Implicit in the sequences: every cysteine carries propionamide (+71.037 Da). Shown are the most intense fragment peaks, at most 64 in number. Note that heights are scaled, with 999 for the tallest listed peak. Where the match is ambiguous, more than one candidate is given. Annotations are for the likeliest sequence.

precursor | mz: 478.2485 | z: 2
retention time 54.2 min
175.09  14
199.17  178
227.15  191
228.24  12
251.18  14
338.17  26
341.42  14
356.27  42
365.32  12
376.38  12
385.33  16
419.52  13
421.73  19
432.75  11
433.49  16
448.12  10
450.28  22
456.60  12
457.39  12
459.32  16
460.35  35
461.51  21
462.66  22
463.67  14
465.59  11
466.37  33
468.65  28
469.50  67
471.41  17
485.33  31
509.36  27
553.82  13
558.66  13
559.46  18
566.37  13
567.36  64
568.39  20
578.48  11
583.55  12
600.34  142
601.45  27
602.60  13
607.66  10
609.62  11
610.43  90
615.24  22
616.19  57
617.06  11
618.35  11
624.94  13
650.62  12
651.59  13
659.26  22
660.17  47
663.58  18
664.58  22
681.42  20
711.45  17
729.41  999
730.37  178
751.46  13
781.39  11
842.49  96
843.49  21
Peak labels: y2 +YR = 338.17 | y3 +F = 485.33 | y4 +D = 600.34 | y5 +E = 729.41 | y6 +L = 842.49 | b2 +IL = 227.15 | b3 +E = 356.27 | a2 = 199.17 | precursor-H2O++ = 469.50 | y4 isotope = 601.45 | y5 isotope = 730.37 | y6 isotope = 843.49
Call: ILEDFYR [almost certain, 99%]
Modifications: none
Error: +1.4 ppm
Bond coverage: 5 of 6
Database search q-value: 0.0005
Source protein: Rqc2 homolog RqcH (fbpA, Q182T2)
Position in protein: 290-296
Measured neutral mass: 954.482 Da
Order taken from the database: Y6-R7

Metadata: This one is from Clostridioides difficile 630. Cytosolic protein from sonicated cells, 14N sample mixed 1:1 with 15N heavy standard, SDS-PAGE with 10 gel slices, in-gel trypsin digestion, iRT peptides; nanoLC C18 80 min gradient, LTQ Orbitrap Velos Pro, top-20 DDA. Recorded for this sample: strain: 630Δerm; material: cells; extract: cytosolic protein fraction; medium: brain heart infusion (BHI) complex medium; time: late exponential phase; internal standard: 15N-labelled cells grown on 15N-CDCM. The sample was digested using trypsin. MS instrument: LTQ Orbitrap Velos | fragmentation: CID. Expect fragment mass errors of up to 0.5 m/z.